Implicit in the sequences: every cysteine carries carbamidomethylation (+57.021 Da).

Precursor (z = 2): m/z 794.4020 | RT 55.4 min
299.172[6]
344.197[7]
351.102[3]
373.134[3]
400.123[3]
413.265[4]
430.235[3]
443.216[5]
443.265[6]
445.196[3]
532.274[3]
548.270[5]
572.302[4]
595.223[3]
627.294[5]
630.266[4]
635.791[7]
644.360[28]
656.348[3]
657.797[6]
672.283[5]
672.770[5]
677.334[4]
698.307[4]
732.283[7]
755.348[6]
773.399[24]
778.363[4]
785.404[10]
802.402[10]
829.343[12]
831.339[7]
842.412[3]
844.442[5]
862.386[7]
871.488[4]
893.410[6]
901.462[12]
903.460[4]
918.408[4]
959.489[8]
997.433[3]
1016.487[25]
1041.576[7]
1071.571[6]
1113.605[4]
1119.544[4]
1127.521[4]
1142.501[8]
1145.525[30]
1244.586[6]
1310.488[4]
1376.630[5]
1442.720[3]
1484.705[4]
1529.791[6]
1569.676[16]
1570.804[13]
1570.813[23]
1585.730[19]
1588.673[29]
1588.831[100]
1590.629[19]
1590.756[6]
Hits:
- LVMVEDGAEPDALTK [0.99]
PTMs: none
Calculated monoisotopic mass: 1586.7862 Da
Cleavages seen: 7 of 14
Source protein: Macrophage-capping protein (scinlb, A0A6P6JQ07)
Neutral mass: 1586.789 Da
Order not fixed by the main ion series: L1-M3, P10-K15
Fragment annotation: y11 = 1145.525; y6 = 644.360; y10 = 1016.487; y7 = 773.399; y9 = 901.462; precursor-H2O^2+ = 785.404; b3 = 344.197; b4 = 443.265; y12 = 1244.586; y8 = 844.442; b5 = 572.302; y11-H2O = 1127.521; internal EDGA = 373.134

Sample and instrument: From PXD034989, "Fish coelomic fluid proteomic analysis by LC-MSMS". Digestion enzyme: trypsin. Acquired on timsTOF Pro.